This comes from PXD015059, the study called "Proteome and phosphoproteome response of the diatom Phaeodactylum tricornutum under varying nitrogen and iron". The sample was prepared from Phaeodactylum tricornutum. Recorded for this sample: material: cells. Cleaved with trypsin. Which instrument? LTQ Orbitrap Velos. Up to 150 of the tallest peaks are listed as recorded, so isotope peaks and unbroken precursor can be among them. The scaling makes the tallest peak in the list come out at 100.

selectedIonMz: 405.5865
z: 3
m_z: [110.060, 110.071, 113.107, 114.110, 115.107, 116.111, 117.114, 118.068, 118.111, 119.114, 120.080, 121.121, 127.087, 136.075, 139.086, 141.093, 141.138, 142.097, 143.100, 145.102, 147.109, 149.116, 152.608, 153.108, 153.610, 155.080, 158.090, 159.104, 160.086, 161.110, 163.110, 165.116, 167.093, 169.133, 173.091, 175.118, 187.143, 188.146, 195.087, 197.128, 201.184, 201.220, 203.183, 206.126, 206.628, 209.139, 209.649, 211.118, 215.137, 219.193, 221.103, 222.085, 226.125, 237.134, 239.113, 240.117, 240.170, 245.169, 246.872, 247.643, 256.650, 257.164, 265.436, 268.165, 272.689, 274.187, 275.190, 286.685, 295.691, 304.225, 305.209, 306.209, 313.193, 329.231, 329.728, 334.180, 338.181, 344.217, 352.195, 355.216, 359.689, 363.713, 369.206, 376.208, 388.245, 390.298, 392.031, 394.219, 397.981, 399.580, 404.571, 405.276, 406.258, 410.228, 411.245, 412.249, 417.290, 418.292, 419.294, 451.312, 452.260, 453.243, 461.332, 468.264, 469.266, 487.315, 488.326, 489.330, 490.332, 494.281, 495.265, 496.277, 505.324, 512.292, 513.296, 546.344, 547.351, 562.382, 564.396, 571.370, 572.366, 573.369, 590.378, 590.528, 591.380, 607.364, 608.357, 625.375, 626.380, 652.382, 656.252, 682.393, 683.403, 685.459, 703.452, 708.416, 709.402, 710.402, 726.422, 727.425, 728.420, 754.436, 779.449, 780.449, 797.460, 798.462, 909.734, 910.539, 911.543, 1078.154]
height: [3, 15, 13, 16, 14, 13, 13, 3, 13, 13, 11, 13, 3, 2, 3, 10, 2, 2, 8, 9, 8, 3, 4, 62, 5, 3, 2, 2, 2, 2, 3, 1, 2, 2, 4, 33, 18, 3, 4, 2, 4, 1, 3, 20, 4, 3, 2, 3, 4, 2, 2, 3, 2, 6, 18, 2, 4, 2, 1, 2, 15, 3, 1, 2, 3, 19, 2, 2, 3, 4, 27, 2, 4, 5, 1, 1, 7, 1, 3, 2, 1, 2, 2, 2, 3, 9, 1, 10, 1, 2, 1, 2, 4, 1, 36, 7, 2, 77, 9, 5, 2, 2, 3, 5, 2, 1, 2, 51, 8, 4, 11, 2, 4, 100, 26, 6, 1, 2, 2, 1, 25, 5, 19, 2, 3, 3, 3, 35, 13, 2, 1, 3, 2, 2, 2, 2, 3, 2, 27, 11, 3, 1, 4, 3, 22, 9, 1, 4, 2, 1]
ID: [iTRAQ8plex]-IATITHVR - confident
PTMs: an iTRAQ 8-plex tag on the N-terminus | Formula: C47[13C]7H95N16[15N]O14 | Calculated mass: 1213.7450 Da | Mass error: -6.0 ppm | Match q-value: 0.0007 | Order not shown by the fragments: none
Identified fragments: 110.071 (immonium H); 113.107 (reporter ion); 114.110 (reporter ion); 115.107 (reporter ion); 116.111 (reporter ion); 117.114 (reporter ion); 118.111 (reporter ion); 119.114 (reporter ion); 121.121 (reporter ion); 155.080 (internal-AT-H2O); 158.090 (y1-NH3); 173.091 (internal-AT); 175.118 (y1); 187.143 (internal-TI-CO); 188.146 (internal-TI-CO M+1); 197.128 (internal-TI-H2O); 206.126 (y3(2+)); 206.628 (y3(2+) M+1); 209.139 (internal-HV-CO); 211.118 (internal-TH-CO); 215.137 (internal-TI); 221.103 (internal-TH-H2O); 237.134 (internal-HV); 239.113 (internal-TH); 240.117 (internal-TH M+1); 247.643 (y4-H2O(2+)); 256.650 (y4(2+)); 274.187 (y2); 275.190 (y2 M+1); 305.209 (whole tag); 306.209 (whole tag M+1); 313.193 (y5(2+)); 338.181 (internal-THV); 352.195 (internal-ITH); 363.713 (y6(2+)); 390.298 (a1); 394.219 (y3-NH3); 399.580 (precursor-H2O(3+)); 411.245 (y3); 412.249 (y3 M+1); 418.292 (b1); 419.294 (b1 M+1); 453.243 (internal-TITH); 461.332 (a2); 489.330 (b2); 490.332 (b2 M+1); 494.281 (y4-H2O); 495.265 (y4-NH3); 512.292 (y4); 513.296 (y4 M+1); 562.382 (a3); 572.366 (b3-H2O); 573.369 (b3-H2O M+1); 590.378 (b3); 591.380 (b3 M+1); 607.364 (y5-H2O); 625.375 (y5); 626.380 (y5 M+1); 685.459 (b4-H2O); 708.416 (y6-H2O); 709.402 (y6-NH3); 710.402 (y6-NH3 M+1); 726.422 (y6); 727.425 (y6 M+1); 779.449 (y7-H2O); 780.449 (y7-H2O M+1); 797.460 (y7); 798.462 (y7 M+1)